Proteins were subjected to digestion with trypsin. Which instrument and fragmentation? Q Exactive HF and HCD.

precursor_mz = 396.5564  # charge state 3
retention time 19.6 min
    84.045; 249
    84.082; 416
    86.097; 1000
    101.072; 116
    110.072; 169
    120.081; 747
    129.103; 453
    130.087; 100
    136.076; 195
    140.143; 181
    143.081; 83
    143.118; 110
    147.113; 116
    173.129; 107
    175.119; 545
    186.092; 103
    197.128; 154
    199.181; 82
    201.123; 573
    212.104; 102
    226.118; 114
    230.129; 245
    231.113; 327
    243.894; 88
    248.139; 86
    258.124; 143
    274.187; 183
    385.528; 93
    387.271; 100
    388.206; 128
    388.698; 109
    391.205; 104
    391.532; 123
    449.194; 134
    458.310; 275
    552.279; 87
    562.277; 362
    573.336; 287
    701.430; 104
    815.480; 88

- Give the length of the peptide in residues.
  Its length is 10 residues.

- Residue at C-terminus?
  Arginine, R.

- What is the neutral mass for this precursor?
  The expression (m/z − 1.00728) × 3 evaluates to 1186.647 Da.

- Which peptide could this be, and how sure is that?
  QFPNKDALVR
Match confidence: 99%
Alternatives: none found

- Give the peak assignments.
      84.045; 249 Imm-Q-NH3
    84.082; 416 Imm-K-NH3
    86.097; 1000 Imm-L/I
    101.072; 116 a1
    110.072; 169 unknown
    120.081; 747 Imm-F
    129.103; 453 unknown
    130.087; 100 unknown
    136.076; 195 unknown
    140.143; 181 unknown
    143.081; 83 unknown
    143.118; 110 unknown
    147.113; 116 unknown
    173.129; 107 unknown
    175.119; 545 y1
    186.092; 103 unknown
    197.128; 154 unknown
    199.181; 82 unknown
    201.123; 573 unknown
    212.104; 102 int. PN
    226.118; 114 unknown
    230.129; 245 unknown
    231.113; 327 unknown
    243.894; 88 unknown
    248.139; 86 a2
    258.124; 143 b2-H2O
    274.187; 183 y2
    385.528; 93 unknown
    387.271; 100 y3
    388.206; 128 unknown
    388.698; 109 unknown
    391.205; 104 unknown
    391.532; 123 unknown
    449.194; 134 unknown
    458.310; 275 y4
    552.279; 87 unknown
    562.277; 362 unknown
    573.336; 287 y5
    701.430; 104 y6
    815.480; 88 y7

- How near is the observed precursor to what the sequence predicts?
  Calculated m/z: 396.5559; error: +1.3 ppm.

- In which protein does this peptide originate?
  RNA-binding protein 5 (RBM5, P52756), residues 655 to 664.